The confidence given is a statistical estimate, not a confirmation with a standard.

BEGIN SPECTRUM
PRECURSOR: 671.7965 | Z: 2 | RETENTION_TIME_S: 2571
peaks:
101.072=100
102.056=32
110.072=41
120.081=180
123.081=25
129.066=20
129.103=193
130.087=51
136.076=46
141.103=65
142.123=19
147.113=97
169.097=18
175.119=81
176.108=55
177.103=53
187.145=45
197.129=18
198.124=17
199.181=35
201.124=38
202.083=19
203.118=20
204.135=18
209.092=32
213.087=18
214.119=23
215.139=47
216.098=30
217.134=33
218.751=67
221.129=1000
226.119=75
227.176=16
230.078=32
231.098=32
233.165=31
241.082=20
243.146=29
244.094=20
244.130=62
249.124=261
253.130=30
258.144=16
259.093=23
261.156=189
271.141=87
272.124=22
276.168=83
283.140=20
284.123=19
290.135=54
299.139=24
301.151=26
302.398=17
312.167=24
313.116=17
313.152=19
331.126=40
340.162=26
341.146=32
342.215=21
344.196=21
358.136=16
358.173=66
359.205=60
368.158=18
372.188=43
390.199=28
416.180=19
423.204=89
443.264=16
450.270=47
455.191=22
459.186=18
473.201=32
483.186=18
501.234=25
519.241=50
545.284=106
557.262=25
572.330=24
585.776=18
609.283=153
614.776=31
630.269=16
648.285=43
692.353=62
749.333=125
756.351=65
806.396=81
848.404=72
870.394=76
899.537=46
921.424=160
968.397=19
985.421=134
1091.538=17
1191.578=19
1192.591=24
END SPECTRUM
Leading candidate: DK(gg)DNFWM(ox)TR
P(correct): 0.99
Modified residues: a diglycine remnant of ubiquitin on K2 and oxidation on M7; Theoretical neutral mass: 1341.5772 Da; Precursor mass error: +0.9 ppm; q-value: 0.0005; Organism: Homo sapiens; Measured neutral mass: 1341.578 Da; Order taken from the database: D1-K2
Ion assignments: 120.081 is imm. F; 175.119 is y1; 276.168 is y2; 340.162 is b2-H2O; 341.146 is b2-NH3; 358.173 is b2; 359.205 is y3-CH4SO; 423.204 is y3; 455.191 is b3-H2O; 473.201 is b3; 545.284 is y4-CH4SO; 609.283 is y4; 692.353 is y5-CH4SO; 756.351 is y5; 806.396 is y6-CH4SO; 870.394 is y6; 921.424 is y7-CH4SO; 968.397 is y7-NH3; 985.421 is y7

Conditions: The sample was sourced from Homo sapiens. Peptides were produced with trypsin as the protease. Instrument: Q Exactive (fragmentation by HCD).